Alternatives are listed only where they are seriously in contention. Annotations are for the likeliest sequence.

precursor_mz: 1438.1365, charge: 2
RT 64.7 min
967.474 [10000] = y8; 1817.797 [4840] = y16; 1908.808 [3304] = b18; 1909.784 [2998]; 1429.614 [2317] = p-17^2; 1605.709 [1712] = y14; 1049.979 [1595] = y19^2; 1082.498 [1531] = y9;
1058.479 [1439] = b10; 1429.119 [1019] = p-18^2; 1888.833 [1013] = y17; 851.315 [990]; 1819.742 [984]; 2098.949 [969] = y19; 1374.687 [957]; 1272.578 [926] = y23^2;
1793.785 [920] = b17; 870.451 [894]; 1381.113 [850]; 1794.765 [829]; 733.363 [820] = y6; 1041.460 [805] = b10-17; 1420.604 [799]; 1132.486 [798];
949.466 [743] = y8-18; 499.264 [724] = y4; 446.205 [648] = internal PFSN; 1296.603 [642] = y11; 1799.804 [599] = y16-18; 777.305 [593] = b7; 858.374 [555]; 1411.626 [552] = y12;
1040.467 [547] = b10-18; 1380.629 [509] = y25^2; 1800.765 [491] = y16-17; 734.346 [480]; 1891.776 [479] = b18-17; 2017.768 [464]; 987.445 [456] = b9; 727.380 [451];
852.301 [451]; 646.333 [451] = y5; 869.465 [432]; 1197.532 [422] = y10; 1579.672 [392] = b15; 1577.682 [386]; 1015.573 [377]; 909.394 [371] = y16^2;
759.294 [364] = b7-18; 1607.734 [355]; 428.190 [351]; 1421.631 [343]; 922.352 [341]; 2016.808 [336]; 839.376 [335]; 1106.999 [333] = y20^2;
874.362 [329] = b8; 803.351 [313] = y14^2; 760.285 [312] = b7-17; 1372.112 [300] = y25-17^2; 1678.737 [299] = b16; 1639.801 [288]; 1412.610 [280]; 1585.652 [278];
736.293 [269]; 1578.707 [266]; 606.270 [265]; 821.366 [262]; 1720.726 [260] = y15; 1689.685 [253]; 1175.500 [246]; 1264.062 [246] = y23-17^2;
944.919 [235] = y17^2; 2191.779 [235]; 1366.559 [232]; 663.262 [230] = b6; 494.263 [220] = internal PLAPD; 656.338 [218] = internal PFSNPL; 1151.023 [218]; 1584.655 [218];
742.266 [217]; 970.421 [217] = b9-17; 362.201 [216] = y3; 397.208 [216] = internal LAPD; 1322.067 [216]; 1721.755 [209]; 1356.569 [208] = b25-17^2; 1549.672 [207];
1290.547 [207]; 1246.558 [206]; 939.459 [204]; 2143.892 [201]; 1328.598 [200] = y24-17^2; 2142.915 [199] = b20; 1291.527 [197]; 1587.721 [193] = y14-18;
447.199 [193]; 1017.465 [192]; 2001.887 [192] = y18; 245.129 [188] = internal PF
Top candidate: DSEPFSNPLAPDGHDVDDPHSFHQSK
Conf.: confident, 99%
PTMs: none
Calculated monoisotopic mass: 2874.2481 Da
Precursor mass error: +3.6 ppm
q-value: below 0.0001
From protein: Protein Red (IK, Q13123)
Order taken from the database: S2-E3, P4-S6, G13-H14, P19-H20, Q24-K26

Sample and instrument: The analysed material came from Homo sapiens. Digest: trypsin. MS2 spectra: HCD, acquired on Q Exactive HF.